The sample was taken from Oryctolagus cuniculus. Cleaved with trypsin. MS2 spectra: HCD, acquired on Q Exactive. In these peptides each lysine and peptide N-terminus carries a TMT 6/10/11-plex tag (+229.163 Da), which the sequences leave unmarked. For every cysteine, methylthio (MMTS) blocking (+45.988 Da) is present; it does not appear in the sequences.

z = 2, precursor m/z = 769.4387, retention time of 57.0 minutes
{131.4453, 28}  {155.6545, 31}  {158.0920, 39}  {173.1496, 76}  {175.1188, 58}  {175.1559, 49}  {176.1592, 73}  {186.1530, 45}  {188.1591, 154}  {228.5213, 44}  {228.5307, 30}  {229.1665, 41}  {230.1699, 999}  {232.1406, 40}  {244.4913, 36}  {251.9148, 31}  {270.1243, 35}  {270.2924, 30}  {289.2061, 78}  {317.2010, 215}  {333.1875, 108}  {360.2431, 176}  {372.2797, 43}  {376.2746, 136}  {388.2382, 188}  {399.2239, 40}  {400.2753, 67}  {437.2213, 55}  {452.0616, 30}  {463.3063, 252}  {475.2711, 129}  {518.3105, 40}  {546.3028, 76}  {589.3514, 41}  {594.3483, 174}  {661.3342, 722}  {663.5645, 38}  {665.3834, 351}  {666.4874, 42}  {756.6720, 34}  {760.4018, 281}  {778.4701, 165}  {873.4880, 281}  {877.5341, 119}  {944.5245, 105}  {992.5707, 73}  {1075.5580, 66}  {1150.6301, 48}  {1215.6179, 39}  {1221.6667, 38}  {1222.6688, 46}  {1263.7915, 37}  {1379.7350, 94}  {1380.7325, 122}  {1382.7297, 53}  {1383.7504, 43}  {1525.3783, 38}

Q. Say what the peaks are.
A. 230.1699 cleaved tag, 289.2061 a1, 317.2010 b1, 360.2431 a2, 376.2746 y1, 388.2382 b2, 399.2239 int. ADVL, 463.3063 y2, 475.2711 b3, 518.3105 a4, 546.3028 b4, 594.3483 y3, 661.3342 b5, 665.3834 y4, 760.4018 b6, 778.4701 y5, 873.4880 b7, 877.5341 y6, 944.5245 b8, 992.5707 y7, 1075.5580 b9, 1150.6301 y9, 1221.6667 y10, 1222.6688 y10 M+1

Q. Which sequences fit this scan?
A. SASADVLAMSK (firm, 99%)